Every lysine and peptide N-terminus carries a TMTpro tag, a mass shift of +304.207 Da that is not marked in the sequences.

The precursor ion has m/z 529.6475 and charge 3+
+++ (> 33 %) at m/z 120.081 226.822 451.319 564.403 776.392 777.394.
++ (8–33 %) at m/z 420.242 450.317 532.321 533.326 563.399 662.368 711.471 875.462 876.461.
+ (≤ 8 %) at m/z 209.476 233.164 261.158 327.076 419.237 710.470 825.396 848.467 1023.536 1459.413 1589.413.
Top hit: DLEDVFLK
P(correct): 99%
Modified residues: only the fixed ones
Chemical formula: C61[13C]14H121N11[15N]4O21
Error: -0.4 ppm
Share of listed intensity explained: 67%
Cleavages seen: 7 of 7
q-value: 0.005
Taxon: Bdellovibrio bacteriovorus
Precursor neutral mass: 1585.921 Da
Labelled peaks:
120.081	immonium F
233.164	internal FL-CO
261.158	internal FL
420.242	b1+
451.319	y1+
533.326	b2+
564.403	y2+
662.368	b3+
711.471	y3+
777.394	b4+
848.467	a5+
876.461	b5+
1023.536	b6+

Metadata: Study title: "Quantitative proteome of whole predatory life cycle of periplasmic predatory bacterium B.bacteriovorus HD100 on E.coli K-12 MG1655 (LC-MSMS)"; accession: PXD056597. The sample under study is from Bdellovibrio bacteriovorus HD100. The sample: strain: HD100 and K-12 MG1655; material: cell pellet; genotype: wild type; medium: Ca/HEPES buffer. Proteolysis: trypsin. The instrument used was Orbitrap Fusion Lumos.